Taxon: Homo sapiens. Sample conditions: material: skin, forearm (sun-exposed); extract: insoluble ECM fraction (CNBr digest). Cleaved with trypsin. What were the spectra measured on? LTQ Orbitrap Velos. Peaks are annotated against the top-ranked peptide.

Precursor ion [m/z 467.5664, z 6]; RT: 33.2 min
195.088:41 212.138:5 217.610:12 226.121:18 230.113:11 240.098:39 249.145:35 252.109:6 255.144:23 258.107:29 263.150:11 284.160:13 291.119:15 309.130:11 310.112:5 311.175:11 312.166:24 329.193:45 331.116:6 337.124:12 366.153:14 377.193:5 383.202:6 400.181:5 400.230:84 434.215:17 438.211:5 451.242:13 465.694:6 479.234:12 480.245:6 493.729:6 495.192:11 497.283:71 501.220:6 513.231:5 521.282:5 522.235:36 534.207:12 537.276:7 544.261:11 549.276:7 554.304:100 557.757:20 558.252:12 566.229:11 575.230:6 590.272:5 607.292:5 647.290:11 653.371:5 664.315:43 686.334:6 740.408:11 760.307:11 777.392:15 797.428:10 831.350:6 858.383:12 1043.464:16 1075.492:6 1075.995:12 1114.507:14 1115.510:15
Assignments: y3 +GPR 329.19; y4 +A 400.23; y5 +P 497.28; y5++ 249.15; y6 +G 554.30; y7 +V 653.37; y8 +S 740.41; y9 +G 797.43; b2 +GH 195.09; b3 +N 309.13; b4 +G 366.15; b5 +L 479.23; b6 +Q 607.29; b7 +G 664.32; b8 +L 777.39; y2-NH3 255.14; y3-NH3 312.17; y4-NH3 383.20; y6-NH3 537.28; b3-H2O 291.12; b6-NH3 590.27; b7-NH3 647.29; b24-NH3++ 1115.51; a5 451.24; P[+15.9949]GS-H2O internal 240.10; HN internal 252.11; P[+15.9949]GS internal 258.11; GLP[+15.9949] internal 284.16; HGD internal 310.11; P[+15.9949]GIAGH internal 549.28
Best match: GHNGLQGLP[+15.9949]GIAGHHGDQGAP[+15.9949]GSVGPAGPR
Chance of being right: 35%
Lower-ranked matches: something unlisted (prob. 65%)